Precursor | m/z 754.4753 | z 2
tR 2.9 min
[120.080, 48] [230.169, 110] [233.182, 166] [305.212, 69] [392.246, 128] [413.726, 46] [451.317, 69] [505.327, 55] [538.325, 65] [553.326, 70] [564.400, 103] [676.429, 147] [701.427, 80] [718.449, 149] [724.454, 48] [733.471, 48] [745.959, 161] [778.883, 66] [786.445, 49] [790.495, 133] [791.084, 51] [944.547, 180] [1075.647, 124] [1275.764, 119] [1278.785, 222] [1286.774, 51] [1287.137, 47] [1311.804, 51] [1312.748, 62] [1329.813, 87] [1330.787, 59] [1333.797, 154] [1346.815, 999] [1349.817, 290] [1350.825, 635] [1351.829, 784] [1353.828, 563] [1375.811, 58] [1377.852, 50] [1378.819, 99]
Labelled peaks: y1 (451.32); y2 (564.40); y4 (790.50); b1 (392.25); b2 (505.33); b4 (718.45); b6 (944.55); b4-NH3 (701.43); prec-NH3 2+ (745.96); tag ion (305.21)
Matches:
1) [TMTpro]-SIGRPELK[TMTpro] | 0.99
Modifications: a TMTpro tag on the N-terminus and a TMTpro tag on K8
Precursor mass error: -1.2 ppm
Share of listed intensity explained: 17%
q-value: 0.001
Order not fixed by the main ion series: G3-R4, P5-E6

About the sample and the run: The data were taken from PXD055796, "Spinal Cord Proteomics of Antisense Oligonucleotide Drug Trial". Organism of origin: Homo sapiens. Experimental condition: run type: fraction series; material: spinal cord tissue; extract: high-pH reversed-phase peptide fraction; fraction: 06. Digestion was done with trypsin. Acquired on Orbitrap Astral with HCD.